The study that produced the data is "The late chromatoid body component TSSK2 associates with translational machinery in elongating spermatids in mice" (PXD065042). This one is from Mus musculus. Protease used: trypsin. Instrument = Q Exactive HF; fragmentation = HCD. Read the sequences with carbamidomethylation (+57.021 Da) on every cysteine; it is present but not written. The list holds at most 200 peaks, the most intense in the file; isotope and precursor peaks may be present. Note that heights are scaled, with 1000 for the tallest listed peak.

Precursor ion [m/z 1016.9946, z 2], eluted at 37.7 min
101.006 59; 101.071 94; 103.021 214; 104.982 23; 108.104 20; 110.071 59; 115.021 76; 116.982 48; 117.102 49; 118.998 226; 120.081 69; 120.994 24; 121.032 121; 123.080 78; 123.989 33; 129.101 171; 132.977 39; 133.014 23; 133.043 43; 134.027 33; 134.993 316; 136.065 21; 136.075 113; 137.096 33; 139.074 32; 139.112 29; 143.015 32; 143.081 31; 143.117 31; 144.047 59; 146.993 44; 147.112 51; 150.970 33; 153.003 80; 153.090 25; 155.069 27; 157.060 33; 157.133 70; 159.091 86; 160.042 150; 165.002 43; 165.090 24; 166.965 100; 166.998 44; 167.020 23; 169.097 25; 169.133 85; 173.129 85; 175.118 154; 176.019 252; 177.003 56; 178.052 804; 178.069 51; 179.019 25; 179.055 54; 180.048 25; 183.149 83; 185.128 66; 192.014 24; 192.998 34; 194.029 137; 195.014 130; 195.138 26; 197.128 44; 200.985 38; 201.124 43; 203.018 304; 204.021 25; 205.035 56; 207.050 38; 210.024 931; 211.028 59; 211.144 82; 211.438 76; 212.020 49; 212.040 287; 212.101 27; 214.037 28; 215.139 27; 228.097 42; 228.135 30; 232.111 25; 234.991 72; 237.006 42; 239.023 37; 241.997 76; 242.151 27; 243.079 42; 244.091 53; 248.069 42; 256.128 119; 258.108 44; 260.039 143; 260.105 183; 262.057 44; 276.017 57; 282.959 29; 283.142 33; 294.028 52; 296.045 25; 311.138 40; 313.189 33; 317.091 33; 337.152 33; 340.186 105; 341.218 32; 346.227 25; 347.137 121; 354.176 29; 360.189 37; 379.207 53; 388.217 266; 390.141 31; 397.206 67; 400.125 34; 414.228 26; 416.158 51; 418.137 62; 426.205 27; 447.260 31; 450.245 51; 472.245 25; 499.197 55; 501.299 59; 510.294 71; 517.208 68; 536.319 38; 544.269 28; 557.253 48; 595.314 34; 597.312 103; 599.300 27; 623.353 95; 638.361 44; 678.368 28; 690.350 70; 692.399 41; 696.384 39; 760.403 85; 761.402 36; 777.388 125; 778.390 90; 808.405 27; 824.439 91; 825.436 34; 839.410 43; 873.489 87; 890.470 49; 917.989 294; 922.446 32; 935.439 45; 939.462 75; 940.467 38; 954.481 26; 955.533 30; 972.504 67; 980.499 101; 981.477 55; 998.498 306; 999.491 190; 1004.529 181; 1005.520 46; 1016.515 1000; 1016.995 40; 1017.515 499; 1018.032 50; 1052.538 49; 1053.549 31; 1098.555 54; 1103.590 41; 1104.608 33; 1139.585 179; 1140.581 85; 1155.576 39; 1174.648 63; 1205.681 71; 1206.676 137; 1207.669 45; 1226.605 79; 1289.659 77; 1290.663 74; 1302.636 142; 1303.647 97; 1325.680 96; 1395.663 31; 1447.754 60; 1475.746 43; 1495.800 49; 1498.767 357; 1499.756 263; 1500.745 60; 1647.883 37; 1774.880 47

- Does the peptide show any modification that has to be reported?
  The answer is no.

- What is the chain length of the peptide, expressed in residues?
  Residue count: 18.

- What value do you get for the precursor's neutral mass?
  Computed: 2031.975 Da. Method: (m/z − 1.00728) × 2.

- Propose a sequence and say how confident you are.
  VCSSTPVYSLDQVFAGFR (prob. 99%)

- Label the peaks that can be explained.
  - y13+, 1498.767
- b2+, 260.105
- y10+, 1139.585
- y1+, 175.118
- y11+, 1302.636
- b3+, 347.137
- immonium Y, 136.075
- y5+, 597.312
- y11+ isotope, 1303.647
- immonium Q, 101.071
- y7+, 824.439
- y10+ isotope, 1140.581
- y8+, 939.462
- immonium F, 120.081
- b5-H2O+, 517.208
- y3+, 379.207
- y4+, 450.245
- b4-H2O+, 416.158
- y9+, 1052.538
- immonium C(cam), 133.043
- precursor++, 1016.995
- y6+, 696.384
- y8+ isotope, 940.467
- y7+ isotope, 825.436
- y8-NH3+, 922.446
- y9+ isotope, 1053.549
- a2+, 232.111

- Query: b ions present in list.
  b2 and b3.

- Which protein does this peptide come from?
  Kinesin-like protein KIF27 (Kif27, Q7M6Z4), residues 604 to 621.